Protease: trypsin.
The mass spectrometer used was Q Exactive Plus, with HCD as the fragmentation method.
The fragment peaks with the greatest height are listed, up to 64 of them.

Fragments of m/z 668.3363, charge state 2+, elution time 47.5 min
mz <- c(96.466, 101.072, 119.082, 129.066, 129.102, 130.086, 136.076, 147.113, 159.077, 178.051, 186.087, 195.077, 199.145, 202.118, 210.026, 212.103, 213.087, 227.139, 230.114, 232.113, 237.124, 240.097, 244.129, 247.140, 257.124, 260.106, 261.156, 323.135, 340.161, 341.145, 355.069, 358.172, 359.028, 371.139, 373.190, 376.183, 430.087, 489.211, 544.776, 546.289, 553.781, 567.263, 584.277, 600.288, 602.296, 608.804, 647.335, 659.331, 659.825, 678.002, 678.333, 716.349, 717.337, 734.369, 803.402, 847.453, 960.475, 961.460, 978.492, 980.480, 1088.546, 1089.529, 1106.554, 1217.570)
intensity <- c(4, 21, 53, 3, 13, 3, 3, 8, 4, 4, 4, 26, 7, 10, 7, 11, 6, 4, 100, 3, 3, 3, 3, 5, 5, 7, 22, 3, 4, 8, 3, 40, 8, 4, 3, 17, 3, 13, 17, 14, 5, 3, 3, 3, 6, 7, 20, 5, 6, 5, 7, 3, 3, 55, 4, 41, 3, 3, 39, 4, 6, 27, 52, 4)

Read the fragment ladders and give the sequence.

A neutral mass of 1334.658 Da follows from the precursor at m/z 668.3363 with charge 2+.

y ions in order from the C-terminus, measured from water plus a proton (19.018):
y1 147.113: +128.095 = K
y2 261.156: +114.043 = N
y3 376.183: +115.027 = D
y5 546.289: +170.106 = possibly A + V, or G + L/I (order not shown)
y6 647.335: +101.046 = T
y7 734.369: +87.034 = S
y8 847.453: +113.084 = L/I
y9 978.492: +131.039 = M
y10 1106.554: +128.062 = Q
From the end of the y ladder to the whole peptide (MH+): 229.11 = possibly Q + T (order not shown)

The b series is read from the N-terminus and starts from a proton (1.007):
b2 230.114: +229.107 = possibly Q + T (order not shown)
b3 358.172: +128.058 = Q
b4 489.211: +131.039 = M
b5 602.296: +113.085 = L/I
b ion 960.475: +358.179 = a gap that this step does not resolve
Beyond the last b ion, up to the whole peptide (MH+, less water): 357.18 = a gap that this step does not resolve

From these steps alone: [gap 229.107]QMLST[gap 170.106]DNK. Any L could be I.

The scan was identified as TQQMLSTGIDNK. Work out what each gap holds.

TQ weighs 229.106, for the gap of 229.107.
GI weighs 170.106, for the gap of 170.106.
The peptide's calculated mass is 1334.650 Da.

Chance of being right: 0.99
Fragment ions: 101.072: imm. Q | 129.102: y1-H2O | 130.086: y1-NH3 | 147.113: y1 | 159.077: int. TG | 202.118: a2 | 212.103: b2-H2O | 213.087: b2-NH3 | 230.114: b2 | 232.113: int. QM-CO | 244.129: y2-NH3 | 257.124: int. QQ | 260.106: int. QM | 261.156: y2 | 340.161: b3-H2O | 341.145: b3-NH3 | 358.172: b3 | 373.190: int. QML | 376.183: y3 | 489.211: b4 | 544.776: y10-H2O^2+ | 546.289: y5 | 553.781: y10^2+ | 602.296: b5 | 608.804: y11-H2O^2+ | 647.335: y6 | 659.331: precursor-H2O^2+ | 659.825: precursor-NH3^2+ | 717.337: y7-NH3 | 734.369: y7 | 847.453: y8 | 960.475: b9 | 961.460: y9-NH3 | 978.492: y9 | 1088.546: y10-H2O | 1089.529: y10-NH3 | 1106.554: y10